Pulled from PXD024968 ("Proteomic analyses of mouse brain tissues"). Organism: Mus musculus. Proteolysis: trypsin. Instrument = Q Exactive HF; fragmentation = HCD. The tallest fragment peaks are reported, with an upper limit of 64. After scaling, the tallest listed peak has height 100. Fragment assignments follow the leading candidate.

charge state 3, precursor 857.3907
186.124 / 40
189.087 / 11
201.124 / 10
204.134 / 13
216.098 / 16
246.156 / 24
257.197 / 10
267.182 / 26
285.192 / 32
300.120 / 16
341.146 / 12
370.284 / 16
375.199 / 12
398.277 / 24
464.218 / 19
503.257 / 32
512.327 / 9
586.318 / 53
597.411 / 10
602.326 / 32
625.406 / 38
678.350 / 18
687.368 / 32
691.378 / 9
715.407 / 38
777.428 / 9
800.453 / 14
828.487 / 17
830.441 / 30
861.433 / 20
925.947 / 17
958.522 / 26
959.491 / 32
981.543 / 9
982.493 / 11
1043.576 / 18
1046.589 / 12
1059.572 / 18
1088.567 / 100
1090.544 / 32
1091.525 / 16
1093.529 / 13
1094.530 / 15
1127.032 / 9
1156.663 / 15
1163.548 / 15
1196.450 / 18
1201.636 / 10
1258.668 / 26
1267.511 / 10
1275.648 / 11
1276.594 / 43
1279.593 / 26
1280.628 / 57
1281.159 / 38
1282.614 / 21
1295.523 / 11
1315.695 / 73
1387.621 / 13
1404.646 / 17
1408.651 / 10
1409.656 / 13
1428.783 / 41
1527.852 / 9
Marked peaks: nothing assigned
Matches: no confident match